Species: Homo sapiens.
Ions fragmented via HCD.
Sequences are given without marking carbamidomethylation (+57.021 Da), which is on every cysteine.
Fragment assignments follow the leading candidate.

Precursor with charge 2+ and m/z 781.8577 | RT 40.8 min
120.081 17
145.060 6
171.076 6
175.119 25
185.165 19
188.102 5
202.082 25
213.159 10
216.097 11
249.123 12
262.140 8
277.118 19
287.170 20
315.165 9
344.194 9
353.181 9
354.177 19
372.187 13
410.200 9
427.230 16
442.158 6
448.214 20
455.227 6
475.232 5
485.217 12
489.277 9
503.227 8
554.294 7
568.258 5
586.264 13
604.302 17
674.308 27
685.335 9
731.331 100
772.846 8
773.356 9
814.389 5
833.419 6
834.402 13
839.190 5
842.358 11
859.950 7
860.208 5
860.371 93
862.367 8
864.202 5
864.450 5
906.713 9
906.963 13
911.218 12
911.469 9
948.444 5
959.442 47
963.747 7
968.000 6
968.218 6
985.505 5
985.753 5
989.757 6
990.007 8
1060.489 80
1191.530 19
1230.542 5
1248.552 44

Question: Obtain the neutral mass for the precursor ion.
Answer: 1561.701 Da; that is (m/z − 1.00728) times 2.

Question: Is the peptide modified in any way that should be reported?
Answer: No, none.

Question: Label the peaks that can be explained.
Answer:
y_1: 175.119
y_4: 448.214
y_6: 674.308
y_7: 731.331
y_8: 860.371
y_9: 959.442
y_10: 1060.489
y_11: 1191.530
y_12: 1248.552
b_2: 145.060
b_3: 202.082
b_4: 315.165
b_5: 372.187
b_6: 503.227
y_8-18: 842.358
y_12-18: 1230.542
b_5-18: 354.177
b_6-18: 485.217
b_7-18: 586.264
b_8-18: 685.335
a_4: 287.170
a_5: 344.194
a_6: 475.232
prec-18^2+: 772.846

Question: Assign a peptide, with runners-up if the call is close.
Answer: {"SGGLGMTVEGPEGSER": "99%"}